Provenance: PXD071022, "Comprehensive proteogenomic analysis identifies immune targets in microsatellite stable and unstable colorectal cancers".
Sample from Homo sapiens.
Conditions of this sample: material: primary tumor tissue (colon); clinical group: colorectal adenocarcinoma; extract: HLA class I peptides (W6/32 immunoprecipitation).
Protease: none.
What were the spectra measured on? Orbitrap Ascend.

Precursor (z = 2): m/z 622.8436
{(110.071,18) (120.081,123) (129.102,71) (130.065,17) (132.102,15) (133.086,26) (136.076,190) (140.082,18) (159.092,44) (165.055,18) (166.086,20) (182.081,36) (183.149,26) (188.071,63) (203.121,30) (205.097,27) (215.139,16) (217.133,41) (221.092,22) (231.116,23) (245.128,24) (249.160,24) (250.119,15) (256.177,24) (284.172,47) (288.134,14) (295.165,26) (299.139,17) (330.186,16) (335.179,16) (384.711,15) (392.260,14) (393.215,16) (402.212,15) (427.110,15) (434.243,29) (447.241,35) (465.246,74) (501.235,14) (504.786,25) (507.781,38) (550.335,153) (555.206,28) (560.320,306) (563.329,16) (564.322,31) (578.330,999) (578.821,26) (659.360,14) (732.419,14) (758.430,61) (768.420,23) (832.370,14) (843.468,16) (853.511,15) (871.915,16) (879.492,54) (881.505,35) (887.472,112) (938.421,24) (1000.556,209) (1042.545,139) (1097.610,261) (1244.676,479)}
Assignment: FPIEVRHYLA
Certainty: 99%
Runners-up: none
Modifications: none | Intensity explained: 39% | Bonds covered: 6 of 9 | Taxon: Homo sapiens | Neutral mass: 1243.673 Da | Order taken from the database: R6-Y8, L9-A10
What each peak is: y5 = 659.360, y5 2+ = 330.186, y6 = 758.430, y7 = 887.472, y8 = 1000.556, y9 = 1097.610, b2 = 245.128, b8 = 1042.545, a2 = 217.133, precursor = 1244.676, int. VR = 256.177, int. PIEVRH = 732.419, immonium H = 110.071, immonium F = 120.081, immonium Y = 136.076